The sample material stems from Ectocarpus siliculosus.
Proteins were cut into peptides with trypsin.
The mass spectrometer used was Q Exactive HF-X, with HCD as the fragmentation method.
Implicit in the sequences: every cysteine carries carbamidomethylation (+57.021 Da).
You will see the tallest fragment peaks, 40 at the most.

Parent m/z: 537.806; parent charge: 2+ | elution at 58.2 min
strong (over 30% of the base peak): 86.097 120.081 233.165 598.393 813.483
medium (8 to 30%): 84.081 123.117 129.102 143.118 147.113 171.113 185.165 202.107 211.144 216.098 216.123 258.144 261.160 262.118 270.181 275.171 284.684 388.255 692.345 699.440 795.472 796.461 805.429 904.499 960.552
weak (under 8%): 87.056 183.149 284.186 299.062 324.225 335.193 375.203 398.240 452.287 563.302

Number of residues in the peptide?
10 amino acid residues.

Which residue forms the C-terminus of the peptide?
K = lysine.

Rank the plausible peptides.
GLVLEDLSTK
Confidence: confident, 99%

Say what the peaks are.
84.081 immonium K-NH3; 86.097 immonium L/I; 129.102 y(1)-H2O+; 143.118 a(2)+; 147.113 y(1)+; 171.113 b(2)+; 270.181 b(3)+; 335.193 y(3)+; 563.302 y(5)+; 692.345 y(6)+; 805.429 y(7)+; 904.499 y(8)+
Probable second peptide in the scan: LFNTPILQK (2+, m/z 537.32): 261.160 b(2)+; 275.171 y(2)+; 375.203 b(3)+; 388.255 y(3)+; 598.393 y(5)+; 699.440 y(6)+; 813.483 y(7)+; 960.552 y(8)+